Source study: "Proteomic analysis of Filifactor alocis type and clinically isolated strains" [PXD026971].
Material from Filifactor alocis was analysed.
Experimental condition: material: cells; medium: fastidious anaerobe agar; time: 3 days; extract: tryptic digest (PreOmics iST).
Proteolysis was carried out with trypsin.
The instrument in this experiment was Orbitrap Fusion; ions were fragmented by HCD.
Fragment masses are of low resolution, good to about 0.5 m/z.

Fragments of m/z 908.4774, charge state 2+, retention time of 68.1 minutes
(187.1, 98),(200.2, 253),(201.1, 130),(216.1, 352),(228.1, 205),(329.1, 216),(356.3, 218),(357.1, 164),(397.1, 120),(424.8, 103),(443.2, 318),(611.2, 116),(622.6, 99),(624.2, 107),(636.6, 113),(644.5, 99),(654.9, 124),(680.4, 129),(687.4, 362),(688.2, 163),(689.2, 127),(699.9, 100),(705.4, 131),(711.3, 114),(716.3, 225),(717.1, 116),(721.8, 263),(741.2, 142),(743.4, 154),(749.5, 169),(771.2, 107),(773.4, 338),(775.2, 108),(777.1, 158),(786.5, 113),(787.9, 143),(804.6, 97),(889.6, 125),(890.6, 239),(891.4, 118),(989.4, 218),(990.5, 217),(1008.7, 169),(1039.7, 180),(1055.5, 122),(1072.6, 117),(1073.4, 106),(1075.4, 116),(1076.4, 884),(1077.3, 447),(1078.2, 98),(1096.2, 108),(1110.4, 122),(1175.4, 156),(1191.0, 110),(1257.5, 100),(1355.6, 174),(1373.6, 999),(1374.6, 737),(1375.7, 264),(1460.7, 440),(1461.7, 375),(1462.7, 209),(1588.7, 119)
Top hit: NLQSPTVSTDGSIEIVR - high
Modified residues: none | Formula: C76H130N22O29 | Share of listed intensity explained: 48% | Protein: histidine kinase (HMPREF0389_01083, D6GQV7) | Location: 125-141 | Taxon: Filifactor alocis | Measured neutral mass: 1814.940 Da
Peak labels:
228.1  b2
356.3  b3
443.2  b4
624.2  b6-NH3
687.4  y13 2+
716.3  y6
717.1  y6 13C
773.4  y7
989.4  y9
1076.4  y10
1077.3  y10 13C
1175.4  y11
1373.6  y13
1374.6  y13 13C
1460.7  y14
1461.7  y14 13C
1588.7  y15